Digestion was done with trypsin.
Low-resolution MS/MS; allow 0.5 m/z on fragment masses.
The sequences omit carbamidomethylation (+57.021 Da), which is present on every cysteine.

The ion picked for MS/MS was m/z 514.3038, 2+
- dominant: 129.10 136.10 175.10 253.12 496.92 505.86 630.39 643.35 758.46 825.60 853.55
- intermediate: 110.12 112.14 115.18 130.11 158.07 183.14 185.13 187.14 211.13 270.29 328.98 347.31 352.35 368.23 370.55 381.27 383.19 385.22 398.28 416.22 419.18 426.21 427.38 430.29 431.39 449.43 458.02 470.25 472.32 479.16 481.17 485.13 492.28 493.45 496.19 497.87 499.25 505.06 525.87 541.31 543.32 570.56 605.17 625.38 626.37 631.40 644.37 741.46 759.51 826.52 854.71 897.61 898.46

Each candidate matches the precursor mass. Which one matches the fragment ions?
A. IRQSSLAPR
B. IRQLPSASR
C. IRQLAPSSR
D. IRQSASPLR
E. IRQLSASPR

IRQSASPLR, choice D.

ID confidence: near certain
Fragment assignments: y1 at 175.10 | y7 at 758.46 | b6 at 643.35 | b8 at 853.55 | y6 at 630.39 | b2-NH3 at 253.12 | y3-NH3 at 368.23 | y4 at 472.32 | y8^2 at 458.02 | y7 13C at 759.51 | y3 at 385.22 | b6-H2O at 625.38 | y5 at 543.32 | b6 13C at 644.37 | b2 at 270.29 | b3 at 398.28 | y1-NH3 at 158.07 | b8 13C at 854.71 | y6 13C at 631.40 | b3-NH3 at 381.27